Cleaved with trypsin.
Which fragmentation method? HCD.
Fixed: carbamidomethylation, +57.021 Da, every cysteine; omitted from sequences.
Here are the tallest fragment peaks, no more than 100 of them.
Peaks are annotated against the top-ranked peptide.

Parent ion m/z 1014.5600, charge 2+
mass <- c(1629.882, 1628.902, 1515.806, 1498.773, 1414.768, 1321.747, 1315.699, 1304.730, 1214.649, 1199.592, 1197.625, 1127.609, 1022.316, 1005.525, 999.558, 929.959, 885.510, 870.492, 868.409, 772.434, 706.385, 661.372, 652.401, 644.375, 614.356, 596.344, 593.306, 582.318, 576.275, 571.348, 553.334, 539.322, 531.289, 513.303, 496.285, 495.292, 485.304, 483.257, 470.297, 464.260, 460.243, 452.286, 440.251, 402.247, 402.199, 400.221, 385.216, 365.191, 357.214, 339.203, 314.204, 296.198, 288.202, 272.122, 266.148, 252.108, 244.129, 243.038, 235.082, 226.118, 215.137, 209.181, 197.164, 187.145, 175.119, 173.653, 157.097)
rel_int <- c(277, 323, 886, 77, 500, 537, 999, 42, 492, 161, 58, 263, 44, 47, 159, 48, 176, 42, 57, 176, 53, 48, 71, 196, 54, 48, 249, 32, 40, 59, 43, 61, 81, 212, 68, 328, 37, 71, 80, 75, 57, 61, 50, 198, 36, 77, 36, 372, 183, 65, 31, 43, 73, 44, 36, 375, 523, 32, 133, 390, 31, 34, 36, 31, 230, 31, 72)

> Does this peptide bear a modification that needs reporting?
Yes - carbamylation on the N-terminus.

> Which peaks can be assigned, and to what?
| m/z | ion |
|---|---|
| 157.097 | b1 |
| 175.119 | y1 |
| 187.145 | int. LT-CO |
| 215.137 | int. LT |
| 244.129 | a2 |
| 272.122 | b2 |
| 288.202 | y2 |
| 357.214 | int. DKL |
| 385.216 | y3-NH3 |
| 400.221 | b3 |
| 402.247 | y3 |
| 495.292 | b4-H2O |
| 496.285 | b4-NH3 |
| 513.303 | b4 |
| 531.289 | y4 |
| 596.344 | b5-H2O |
| 614.356 | b5 |
| 644.375 | y5 |
| 772.434 | y6 |
| 870.492 | y15-NH3(2+) |
| 885.510 | y7 |
| 999.558 | y8 |
| 1127.609 | y9 |
| 1197.625 | y10-NH3 |
| 1214.649 | y10 |
| 1315.699 | y11 |
| 1414.768 | y12 |
| 1498.773 | y13-NH3 |
| 1515.806 | y13 |
| 1628.902 | y14 |

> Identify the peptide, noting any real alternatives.
* [Carbamyl]-LDKLTVTSQNLQLENLR (confidence 99%)